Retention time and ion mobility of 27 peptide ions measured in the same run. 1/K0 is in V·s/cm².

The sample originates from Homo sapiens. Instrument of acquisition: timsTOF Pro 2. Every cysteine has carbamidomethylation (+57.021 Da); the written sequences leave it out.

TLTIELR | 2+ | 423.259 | 57.1 min | 0.836
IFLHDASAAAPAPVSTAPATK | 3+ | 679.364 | 57.1 min | 0.930
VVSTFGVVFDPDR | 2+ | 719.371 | 76.8 min | 0.995
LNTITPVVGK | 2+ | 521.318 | 50.1 min | 0.876
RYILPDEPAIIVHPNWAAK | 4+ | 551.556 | 74.7 min | 0.893
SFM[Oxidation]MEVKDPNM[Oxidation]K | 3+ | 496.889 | 40.7 min | 0.828
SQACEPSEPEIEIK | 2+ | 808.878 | 53.9 min | 1.057
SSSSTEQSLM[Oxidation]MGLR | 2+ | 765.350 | 52.0 min | 1.048
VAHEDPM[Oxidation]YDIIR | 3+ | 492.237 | 46.3 min | 0.795
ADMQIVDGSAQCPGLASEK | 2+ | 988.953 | 58.3 min | 1.172
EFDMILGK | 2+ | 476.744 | 66.8 min | 0.845
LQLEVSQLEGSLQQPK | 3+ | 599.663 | 75.8 min | 0.912
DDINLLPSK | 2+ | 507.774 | 59.4 min | 0.848
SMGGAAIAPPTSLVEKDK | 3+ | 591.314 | 58.4 min | 0.911
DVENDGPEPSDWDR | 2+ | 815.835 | 53.6 min | 1.039
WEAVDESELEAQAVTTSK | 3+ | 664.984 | 68.4 min | 0.938
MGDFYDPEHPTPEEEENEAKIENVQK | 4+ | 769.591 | 59.0 min | 1.023
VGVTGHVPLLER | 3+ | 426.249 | 57.0 min | 0.763
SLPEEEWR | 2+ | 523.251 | 49.3 min | 0.856
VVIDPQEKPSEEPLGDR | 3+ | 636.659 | 51.2 min | 0.893
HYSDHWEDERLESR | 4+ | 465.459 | 33.9 min | 0.818
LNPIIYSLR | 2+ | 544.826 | 73.8 min | 0.942
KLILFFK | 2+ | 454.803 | 65.2 min | 0.855
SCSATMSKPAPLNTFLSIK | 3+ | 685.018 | 72.5 min | 0.898
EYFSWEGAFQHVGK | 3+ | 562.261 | 73.2 min | 0.873
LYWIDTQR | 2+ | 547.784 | 61.8 min | 0.911
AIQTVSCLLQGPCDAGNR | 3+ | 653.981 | 68.2 min | 0.905